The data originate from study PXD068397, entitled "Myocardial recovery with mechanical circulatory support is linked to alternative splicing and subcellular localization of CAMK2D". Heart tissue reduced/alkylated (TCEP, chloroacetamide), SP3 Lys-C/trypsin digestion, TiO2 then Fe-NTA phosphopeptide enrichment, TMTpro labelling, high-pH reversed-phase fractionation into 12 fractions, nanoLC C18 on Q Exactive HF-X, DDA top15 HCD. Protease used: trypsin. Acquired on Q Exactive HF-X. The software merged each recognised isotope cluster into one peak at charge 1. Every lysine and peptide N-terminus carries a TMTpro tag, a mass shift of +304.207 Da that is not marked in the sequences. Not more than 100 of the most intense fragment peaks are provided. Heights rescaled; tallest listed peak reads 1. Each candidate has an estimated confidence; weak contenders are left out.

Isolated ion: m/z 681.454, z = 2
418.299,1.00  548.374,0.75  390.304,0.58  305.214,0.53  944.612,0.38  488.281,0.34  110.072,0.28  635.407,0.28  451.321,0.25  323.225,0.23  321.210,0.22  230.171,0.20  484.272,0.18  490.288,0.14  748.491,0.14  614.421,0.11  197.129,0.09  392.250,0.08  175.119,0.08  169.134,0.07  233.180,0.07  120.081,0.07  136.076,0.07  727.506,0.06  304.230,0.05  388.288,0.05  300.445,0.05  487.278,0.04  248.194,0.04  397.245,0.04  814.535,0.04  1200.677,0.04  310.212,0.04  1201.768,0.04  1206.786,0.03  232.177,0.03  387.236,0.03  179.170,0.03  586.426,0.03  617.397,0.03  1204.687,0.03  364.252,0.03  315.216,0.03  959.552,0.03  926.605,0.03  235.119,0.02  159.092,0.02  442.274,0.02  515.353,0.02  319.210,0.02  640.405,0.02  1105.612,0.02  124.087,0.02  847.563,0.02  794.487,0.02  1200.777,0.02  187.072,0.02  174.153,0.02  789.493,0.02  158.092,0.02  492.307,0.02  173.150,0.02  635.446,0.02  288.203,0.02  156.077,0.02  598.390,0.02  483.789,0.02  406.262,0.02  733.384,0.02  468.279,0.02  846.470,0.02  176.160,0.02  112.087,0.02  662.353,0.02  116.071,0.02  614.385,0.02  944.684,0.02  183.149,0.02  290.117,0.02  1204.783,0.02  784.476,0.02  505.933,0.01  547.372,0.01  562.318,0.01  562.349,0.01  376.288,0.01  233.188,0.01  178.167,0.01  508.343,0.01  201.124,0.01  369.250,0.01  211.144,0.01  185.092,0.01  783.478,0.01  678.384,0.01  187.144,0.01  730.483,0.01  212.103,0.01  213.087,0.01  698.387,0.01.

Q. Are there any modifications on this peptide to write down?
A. Modifications to report: none.

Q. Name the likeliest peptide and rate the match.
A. IPVLSPK 99%

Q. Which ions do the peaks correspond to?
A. internal PV-CO = 169.134, internal SP = 185.092, internal PV = 197.129, internal LS = 201.124, cleaved tag = 305.214, internal PVL = 310.212, a1+ = 390.304, internal PVLS = 397.245, b1+ = 418.299, y1+ = 451.321, b2+ = 515.353, y2+ = 548.374, a3+ = 586.426, b3+ = 614.421, y3-H2O+ = 617.397, y3+ = 635.407, b4+ = 727.506, y4-H2O+ = 730.483, y4+ = 748.491, b5+ = 814.535, y5+ = 847.563, y6-H2O+ = 926.605, y6+ = 944.612